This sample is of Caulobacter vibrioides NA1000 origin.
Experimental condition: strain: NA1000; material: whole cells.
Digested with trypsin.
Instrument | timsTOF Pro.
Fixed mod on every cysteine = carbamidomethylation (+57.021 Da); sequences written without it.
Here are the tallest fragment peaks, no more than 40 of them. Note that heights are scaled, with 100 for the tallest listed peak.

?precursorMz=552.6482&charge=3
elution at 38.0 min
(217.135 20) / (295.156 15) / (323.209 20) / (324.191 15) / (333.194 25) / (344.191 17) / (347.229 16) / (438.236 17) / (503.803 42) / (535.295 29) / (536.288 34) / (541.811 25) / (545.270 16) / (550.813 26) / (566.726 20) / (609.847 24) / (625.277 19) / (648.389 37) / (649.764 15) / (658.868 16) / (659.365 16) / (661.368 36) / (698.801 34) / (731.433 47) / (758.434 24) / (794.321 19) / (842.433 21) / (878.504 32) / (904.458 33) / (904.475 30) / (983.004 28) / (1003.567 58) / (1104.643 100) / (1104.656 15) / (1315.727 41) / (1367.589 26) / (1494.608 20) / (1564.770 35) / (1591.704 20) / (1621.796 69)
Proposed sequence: QVLPDPKFGDLVVTK [very likely]
Elemental formula: C77H126N18O22; Calculated mass: 1654.9294 Da; Precursor error: -4.0 ppm; Bonds covered: 6 of 14; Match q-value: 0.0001; Source protein: Small ribosomal subunit protein uS7 (rpsG, B8H415); Species: Caulobacter vibrioides; Neutral mass: 1654.923 Da; Order not fixed by the main ion series: Q1-L3, D5-P6, G9-V12, V13-K15
Fragment matches:
347.229 → y3
731.433 → y7
878.504 → y8
503.803 → y9^2+
609.847 → y11^2+
1315.727 → y12
323.209 → b3-H2O
324.191 → b3-NH3
535.295 → b5-H2O
333.194 → int(KFG)
438.236 → int(PDPK)